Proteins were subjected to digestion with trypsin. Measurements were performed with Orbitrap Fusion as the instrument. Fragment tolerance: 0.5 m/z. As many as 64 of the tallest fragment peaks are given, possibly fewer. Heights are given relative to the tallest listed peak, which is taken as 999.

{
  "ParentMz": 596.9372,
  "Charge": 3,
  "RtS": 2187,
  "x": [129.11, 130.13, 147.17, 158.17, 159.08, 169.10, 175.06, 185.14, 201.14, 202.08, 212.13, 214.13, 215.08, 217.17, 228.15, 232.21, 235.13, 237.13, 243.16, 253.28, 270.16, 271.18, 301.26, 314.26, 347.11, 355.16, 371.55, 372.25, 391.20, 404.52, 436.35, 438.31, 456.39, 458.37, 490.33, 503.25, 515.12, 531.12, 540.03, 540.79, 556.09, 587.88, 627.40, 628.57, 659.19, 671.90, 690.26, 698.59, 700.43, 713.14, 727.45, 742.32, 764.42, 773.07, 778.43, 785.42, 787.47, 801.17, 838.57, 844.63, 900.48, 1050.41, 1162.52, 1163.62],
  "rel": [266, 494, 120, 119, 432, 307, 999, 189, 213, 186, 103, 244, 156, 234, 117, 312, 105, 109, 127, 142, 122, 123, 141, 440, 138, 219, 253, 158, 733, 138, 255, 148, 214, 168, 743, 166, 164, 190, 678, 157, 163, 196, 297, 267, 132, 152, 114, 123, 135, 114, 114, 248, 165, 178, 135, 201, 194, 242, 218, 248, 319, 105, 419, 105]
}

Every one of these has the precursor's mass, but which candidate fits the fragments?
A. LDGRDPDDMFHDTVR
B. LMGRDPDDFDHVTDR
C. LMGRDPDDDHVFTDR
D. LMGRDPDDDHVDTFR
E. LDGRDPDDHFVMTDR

The peptide is LMGRDPDDFDHVTDR (B). A count of matched b and y ions gives 6 for A, 13 for B, 7 for C, 7 for D and 3 for E.

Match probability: 0.99
Peaks accounted for: 158.17 (y1-NH3+), 175.06 (y1+), 217.17 (a2+), 314.26 (y5++), 391.20 (y3+), 436.35 (y7-H2O++), 458.37 (b4+), 490.33 (y4+), 627.40 (y5+), 742.32 (y6+), 773.07 (y13++), 785.42 (b7+), 838.57 (y14++), 900.48 (b8+), 1162.52 (b10+), 1163.62 (b10+ 13C)